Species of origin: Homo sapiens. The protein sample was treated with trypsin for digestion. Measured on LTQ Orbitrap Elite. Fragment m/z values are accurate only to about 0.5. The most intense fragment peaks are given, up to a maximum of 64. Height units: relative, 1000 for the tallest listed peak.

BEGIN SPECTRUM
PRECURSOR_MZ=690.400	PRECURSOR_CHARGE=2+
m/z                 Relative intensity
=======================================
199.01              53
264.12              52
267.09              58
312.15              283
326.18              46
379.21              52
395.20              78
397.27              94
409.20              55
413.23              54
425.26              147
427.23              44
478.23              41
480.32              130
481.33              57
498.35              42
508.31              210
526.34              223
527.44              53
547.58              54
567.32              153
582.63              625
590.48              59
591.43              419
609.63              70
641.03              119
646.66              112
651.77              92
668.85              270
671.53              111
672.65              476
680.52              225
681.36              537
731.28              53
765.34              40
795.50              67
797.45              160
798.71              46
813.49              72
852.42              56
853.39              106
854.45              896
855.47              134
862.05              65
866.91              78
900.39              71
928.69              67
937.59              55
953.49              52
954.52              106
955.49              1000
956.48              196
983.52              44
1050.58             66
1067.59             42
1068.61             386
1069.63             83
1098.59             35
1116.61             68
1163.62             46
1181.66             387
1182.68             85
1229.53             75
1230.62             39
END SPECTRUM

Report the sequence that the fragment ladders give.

For precursor m/z 690.400 and charge 2+: neutral mass 1378.785 Da.

y series (read from the C-terminus; start 19.018, water plus a proton):
y2 264.12: +245.10 = a gap that fits M + N (order open)
y3 379.21: +115.09 = D
y4 480.32: +101.11 = T
y5 567.32: +87.00 = S
y7 797.45: +230.13 = a gap that fits D + D, or E + T, or M + V (order open)
y8 854.45: +57.00 = G
y9 955.49: +101.04 = T
y10 1068.61: +113.12 = L/I
y11 1181.66: +113.05 = L/I
From the last y ion to the intact peptide (MH+): 198.13 = a gap that fits P + T, or V + V (order open)

b series, N-terminal end first, starting from the mass of a proton (1.007):
b2 199.01: +198.00 = a gap that fits P + T, or V + V (order open)
b3 312.15: +113.14 = L/I
b4 425.26: +113.11 = L/I
b5 526.34: +101.08 = T
b? 813.49: +287.15 = a gap that fits M + R, or T + W (order open)
b? 900.39: +86.90 = S
b? 1116.61: +216.22 = a gap that fits D + T, or E + S (order open)
b? 1229.53: +112.92 = L/I
MH+ less water exceeds the last b ion by 132.25, corresponding to a gap that this step does not resolve

What the steps support is <gap 198.00>LLTG<gap 230.13>STDL<gap 132.25>; they leave the rest open. Mass does not tell L from I, so L stands for either.

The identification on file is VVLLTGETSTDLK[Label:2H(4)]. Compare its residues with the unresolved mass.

198.00 Da is VV, whose residues add up to 198.137.
230.13 Da is ET, whose residues add up to 230.090.
132.25 Da is K[Label:2H(4)], whose residues add up to 132.120.
The peptide's calculated mass is 1378.786 Da.

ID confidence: almost certain
Fragment assignments: y2 at 264.12 | y3 at 379.21 | y4 at 480.32 | y5 at 567.32 | y7 at 797.45 | y8 at 854.45 | y9 at 955.49 | y9++ at 478.23 | y10 at 1068.61 | y11 at 1181.66 | y11++ at 591.43 | y12++ at 641.03 | b2 at 199.01 | b3 at 312.15 | b4 at 425.26 | b5 at 526.34 | b8 at 813.49 | b9 at 900.39 | b11 at 1116.61 | b12 at 1229.53 | y9-H2O at 937.59 | y10-H2O at 1050.58 | y11-H2O at 1163.62 | b5-H2O at 508.31 | b8-H2O at 795.50 | b10-H2O at 983.52 | b11-H2O at 1098.59 | a4 at 397.27 | a5 at 498.35 | p-H2O++ at 681.36 | y4 M+1 at 481.33 | b5 M+1 at 527.44 | y8 M+1 at 855.47 | y9 M+1 at 956.48 | y10 M+1 at 1069.63 | y11 M+1 at 1182.68 | b12 M+1 at 1230.62